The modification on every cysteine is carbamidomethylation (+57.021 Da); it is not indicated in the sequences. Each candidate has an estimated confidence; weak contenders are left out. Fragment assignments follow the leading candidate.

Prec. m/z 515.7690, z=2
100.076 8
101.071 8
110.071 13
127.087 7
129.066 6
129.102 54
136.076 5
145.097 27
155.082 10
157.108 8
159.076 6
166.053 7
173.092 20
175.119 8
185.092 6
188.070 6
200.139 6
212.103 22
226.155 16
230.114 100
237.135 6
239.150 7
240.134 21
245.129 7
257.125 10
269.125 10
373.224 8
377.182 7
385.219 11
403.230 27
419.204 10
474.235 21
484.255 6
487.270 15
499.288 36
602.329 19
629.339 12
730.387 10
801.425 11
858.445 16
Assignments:
m/z 377.182: y3 +FPN
m/z 474.235: y4 +P
m/z 602.329: y5 +K
m/z 730.387: y6 +Q
m/z 858.445: y8 +GA
m/z 173.092: b2 +AT
m/z 230.114: b3 +G
m/z 801.425: b8
m/z 155.082: b2-H2O
m/z 212.103: b3-H2O
m/z 145.097: a2
m/z 129.066: internal-GA
m/z 159.076: internal-TG
m/z 226.155: internal-KP
m/z 245.129: internal-PF
m/z 257.125: internal-GAQ
m/z 373.224: internal-KPF
m/z 385.219: internal-GAQK
m/z 101.071: Imm-Q
Leading candidate: ATGAQKPFPN - firm, 99%
Monoisotopic mass: 1029.5243 Da
Error: -0.9 ppm
Backbone bonds with an ion: 7 of 9
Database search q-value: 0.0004
From protein: alanine transaminase (C32F10.8, O01685)
Residues: 61-70
Taxon: Caenorhabditis elegans
Termini: one end was not made by the enzyme
Stretches of unproven order: A1-T2, P9-N10

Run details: Origin (species): Caenorhabditis elegans. Recorded for this sample: strain: syp-4::ha(ie29); gfp::cosa-1(meIs8); genotype: HA-tagged SYP-4, GFP-tagged COSA-1; material: meiotic nuclei from germline; time: young adult (48 hours after L1); medium: peptone-enriched nematode growth medium with E. coli OP50; treatment: bait: anti-HA antibody (SYP-4::HA); extract: anti-HA immunoprecipitation, in-gel digestion. The proteins had been digested by chymotrypsin.